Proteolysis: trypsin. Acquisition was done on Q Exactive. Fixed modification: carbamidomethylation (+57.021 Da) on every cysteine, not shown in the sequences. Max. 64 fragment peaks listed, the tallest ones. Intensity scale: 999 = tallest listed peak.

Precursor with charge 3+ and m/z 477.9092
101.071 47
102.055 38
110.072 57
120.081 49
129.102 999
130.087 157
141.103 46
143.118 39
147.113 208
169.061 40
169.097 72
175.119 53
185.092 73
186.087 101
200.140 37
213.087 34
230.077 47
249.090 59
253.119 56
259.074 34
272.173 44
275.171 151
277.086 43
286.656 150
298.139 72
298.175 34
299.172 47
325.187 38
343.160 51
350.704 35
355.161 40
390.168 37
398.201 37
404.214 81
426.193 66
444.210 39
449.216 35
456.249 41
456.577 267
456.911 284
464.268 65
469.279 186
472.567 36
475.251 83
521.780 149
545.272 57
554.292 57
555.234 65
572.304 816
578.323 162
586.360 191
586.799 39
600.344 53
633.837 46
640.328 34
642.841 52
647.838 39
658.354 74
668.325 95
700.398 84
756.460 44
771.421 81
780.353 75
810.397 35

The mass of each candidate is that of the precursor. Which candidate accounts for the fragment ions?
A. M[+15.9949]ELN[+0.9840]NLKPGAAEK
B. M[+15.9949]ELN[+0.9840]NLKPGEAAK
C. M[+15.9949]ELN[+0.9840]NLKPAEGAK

M[+15.9949]ELN[+0.9840]NLKPAEGAK, option C. Matches among the b and y ions: 12 for A, 12 for B and 14 for C.

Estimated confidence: 85%
Not ruled out: M[+15.9949]ELNN[+0.9840]LKPAEGAK 10%
Identified fragments (best match):
y1+ 147.11
y3+ 275.17
y4+ 404.21
y5+ 475.25
y6+ 572.30
y6++ 286.66
y7+ 700.40
y7++ 350.70
y9++ 464.27
y10++ 521.78
y11++ 578.32
y12++ 642.84
b2+ 277.09
b3+ 390.17
y1-H2O+ 129.10
y1-NH3+ 130.09
y2-H2O+ 200.14
y6-H2O+ 554.29
y12-H2O++ 633.84
b2-CH4SO+ 213.09
b2-H2O+ 259.07
b6-CH4SO+ 668.33
a2+ 249.09
p-CH4SO+++ 456.58
PAE internal 298.14
LN[+0.9840]N internal 343.16
PAEG internal 355.16
LN[+0.9840]NL internal 456.25
E immonium 102.06
p-CH4SO+++ iso1 456.91